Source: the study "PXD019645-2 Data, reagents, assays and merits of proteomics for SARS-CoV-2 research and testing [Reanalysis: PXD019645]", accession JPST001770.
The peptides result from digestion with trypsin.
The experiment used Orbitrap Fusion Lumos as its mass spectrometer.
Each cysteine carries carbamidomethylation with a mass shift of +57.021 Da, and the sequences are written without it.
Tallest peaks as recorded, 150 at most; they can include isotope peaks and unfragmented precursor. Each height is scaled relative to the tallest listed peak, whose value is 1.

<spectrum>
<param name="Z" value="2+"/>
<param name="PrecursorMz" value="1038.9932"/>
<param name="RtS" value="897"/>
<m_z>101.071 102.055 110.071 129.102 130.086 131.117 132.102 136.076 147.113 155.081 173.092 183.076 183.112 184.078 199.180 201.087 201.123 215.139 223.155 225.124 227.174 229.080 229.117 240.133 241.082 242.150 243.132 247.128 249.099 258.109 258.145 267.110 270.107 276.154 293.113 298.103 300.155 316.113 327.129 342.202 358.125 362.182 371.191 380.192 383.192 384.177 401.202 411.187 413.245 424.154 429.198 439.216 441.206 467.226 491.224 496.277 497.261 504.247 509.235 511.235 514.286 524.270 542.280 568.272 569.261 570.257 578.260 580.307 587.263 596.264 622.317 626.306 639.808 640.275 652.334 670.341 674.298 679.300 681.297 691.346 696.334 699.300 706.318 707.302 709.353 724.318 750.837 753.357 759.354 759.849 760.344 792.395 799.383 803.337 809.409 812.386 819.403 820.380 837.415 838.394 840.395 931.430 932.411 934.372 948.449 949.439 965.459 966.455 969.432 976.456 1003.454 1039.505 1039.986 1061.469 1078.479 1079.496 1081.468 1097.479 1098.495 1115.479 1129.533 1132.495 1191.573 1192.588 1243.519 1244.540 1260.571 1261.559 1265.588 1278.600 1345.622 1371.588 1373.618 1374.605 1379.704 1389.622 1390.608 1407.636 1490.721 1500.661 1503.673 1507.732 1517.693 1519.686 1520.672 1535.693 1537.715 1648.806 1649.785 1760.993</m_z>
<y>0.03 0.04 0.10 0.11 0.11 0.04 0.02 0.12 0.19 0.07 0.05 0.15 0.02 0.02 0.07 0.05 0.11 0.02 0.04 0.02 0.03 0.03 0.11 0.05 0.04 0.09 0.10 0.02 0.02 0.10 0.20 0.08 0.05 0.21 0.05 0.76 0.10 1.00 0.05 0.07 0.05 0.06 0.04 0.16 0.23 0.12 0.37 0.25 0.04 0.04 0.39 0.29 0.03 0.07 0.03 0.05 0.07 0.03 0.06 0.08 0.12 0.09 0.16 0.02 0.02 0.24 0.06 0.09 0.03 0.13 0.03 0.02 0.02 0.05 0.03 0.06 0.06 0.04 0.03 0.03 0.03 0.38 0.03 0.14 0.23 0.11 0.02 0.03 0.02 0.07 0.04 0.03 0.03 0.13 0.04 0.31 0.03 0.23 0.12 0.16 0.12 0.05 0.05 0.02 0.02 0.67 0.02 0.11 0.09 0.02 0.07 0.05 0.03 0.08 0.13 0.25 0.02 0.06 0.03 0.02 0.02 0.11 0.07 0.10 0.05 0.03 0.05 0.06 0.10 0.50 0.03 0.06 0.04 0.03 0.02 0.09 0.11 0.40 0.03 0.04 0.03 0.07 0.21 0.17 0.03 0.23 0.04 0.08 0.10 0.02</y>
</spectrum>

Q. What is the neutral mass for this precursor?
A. 2075.972 Da. Working: subtract the proton mass 1.00728 from the m/z, then multiply by 2.

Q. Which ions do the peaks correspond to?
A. y1 +K (147.113); y2 +E (276.154); y3 +Y (439.216); y4 +M (570.257); y5 +E (699.300); y6 +I (812.386); y7 +H (949.439); y8 +E (1078.479); y9 +L (1191.573); y10 +S (1278.600); y10++ (639.808); y11 +E (1407.636); y12 +Q (1535.693); y13 +L (1648.806); b2 +EA (201.087); b3 +D (316.113); b4 +L (429.198); b5 +L (542.280); b6 +Q (670.341); b7 +E (799.383); b11 (1265.588); b13 +IE (1507.732); y1-H2O (129.102); y1-NH3 (130.086); y2-H2O (258.145); y5-H2O (681.297); y7-H2O (931.430); y7-NH3 (932.411); y8-NH3 (1061.469); y10-H2O (1260.571); y10-NH3 (1261.559); y11-H2O (1389.622); y11-NH3 (1390.608); y12-H2O (1517.693); y12-H2O++ (759.354); y12-NH3++ (759.849); y16-H2O++ (965.459); b2-H2O (183.076); b3-H2O (298.103); b4-H2O (411.187); b5-H2O (524.270); b6-H2O (652.334); b13-NH3 (1490.721); a1 (102.055); a2 (173.092); a4 (401.202); a5 (514.286); int(SL-H2O) (183.112); int(LL-CO) (199.180); int(SL) (201.123); int(LE-CO) (215.139); int(LE-H2O) (225.124); int(LL) (227.174); int(DL) (229.117); int(LQ) (242.150); int(LE) (243.132); int(EH-H2O) (249.099); int(QE) (258.109); int(EH) (267.110); int(YE) (293.113); int(ADL) (300.155); int(DLL) (342.202); int(LEH-H2O) (362.182); int(LQE) (371.191); int(LEH) (380.192); int(EMY) (424.154); int(SLEH) (467.226); int(EHIE) (509.235); int(HIEM) (511.235); Q immonium (101.071); H immonium (110.071); Y immonium (136.076); b2-H2O iso1 (184.078); y12-NH3++ iso1 (760.344)

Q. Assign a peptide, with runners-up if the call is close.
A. {"EADLLQESLEHIEMYEK": "very strong"}

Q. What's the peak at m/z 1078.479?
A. m/z 1078.479 = y8; the last 8 residues (EHIEMYEK), charge 1+.

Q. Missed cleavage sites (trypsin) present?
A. The peptide contains none.